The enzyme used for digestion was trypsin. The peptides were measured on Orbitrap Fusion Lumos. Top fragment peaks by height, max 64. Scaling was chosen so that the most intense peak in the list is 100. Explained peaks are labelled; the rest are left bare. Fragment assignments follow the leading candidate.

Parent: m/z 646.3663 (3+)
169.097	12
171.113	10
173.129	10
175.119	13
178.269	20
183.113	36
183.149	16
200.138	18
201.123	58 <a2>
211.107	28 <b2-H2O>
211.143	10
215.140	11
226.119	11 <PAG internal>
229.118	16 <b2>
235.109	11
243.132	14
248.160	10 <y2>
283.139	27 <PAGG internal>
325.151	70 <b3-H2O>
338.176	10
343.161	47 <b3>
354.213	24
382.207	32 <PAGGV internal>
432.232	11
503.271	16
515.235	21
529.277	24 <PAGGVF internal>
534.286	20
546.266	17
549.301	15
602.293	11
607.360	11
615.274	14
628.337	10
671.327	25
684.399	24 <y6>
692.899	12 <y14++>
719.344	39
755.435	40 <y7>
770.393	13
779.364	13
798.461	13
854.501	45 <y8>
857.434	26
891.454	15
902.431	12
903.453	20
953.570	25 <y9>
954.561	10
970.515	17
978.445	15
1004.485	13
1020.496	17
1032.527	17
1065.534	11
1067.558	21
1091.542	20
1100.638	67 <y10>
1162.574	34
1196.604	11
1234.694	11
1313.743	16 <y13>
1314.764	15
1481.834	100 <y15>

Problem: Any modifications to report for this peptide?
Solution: None to report.

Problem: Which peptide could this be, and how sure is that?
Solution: EVNLPAGGVFVVAHSLVTK - 99%
Another precursor seems to contribute: LPDHVSLEEAALLEPLSVGVHAC[Carbamidomethyl]K (4+), giving b2 211.14, y4 515.24, y6 671.33, y7 770.39, b8 891.45, b9 1020.50, y10 1067.56, y11 1196.60